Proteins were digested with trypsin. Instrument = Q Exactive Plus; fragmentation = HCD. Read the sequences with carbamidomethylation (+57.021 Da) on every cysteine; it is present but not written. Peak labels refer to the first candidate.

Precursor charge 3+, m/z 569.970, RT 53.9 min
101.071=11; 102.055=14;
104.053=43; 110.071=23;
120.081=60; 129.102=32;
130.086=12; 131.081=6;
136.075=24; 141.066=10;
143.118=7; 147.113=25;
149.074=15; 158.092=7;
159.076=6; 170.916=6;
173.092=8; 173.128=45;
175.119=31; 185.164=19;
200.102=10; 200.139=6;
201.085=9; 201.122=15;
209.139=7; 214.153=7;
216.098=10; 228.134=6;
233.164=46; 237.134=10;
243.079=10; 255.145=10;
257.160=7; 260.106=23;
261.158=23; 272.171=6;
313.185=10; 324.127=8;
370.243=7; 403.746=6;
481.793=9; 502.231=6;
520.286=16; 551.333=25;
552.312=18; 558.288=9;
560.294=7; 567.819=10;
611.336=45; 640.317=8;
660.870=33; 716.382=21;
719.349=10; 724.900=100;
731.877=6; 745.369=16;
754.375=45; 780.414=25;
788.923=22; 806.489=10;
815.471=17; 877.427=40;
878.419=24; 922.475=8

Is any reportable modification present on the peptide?
No reportable modification.

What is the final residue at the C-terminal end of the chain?
Residue: arginine (R).

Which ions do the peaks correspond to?
175.119 (y(1) +R) | 806.489 (y(7)) | 403.746 (y(7)++) | 481.793 (y(8)++ +R) | 567.819 (y(10)++ +GD) | 611.336 (y(11)++ +S) | 660.870 (y(12)++ +V) | 724.900 (y(13)++ +Q) | 788.923 (y(14)++ +Q) | 260.106 (b(2) +MQ) | 158.092 (y(1)-NH3) | 716.382 (y(13)-NH3++) | 780.414 (y(14)-NH3++) | 243.079 (b(2)-NH3) | 101.071 (immonium Q) | 104.053 (immonium M)

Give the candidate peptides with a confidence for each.
* MQQVSGDRPPPNLLR: confident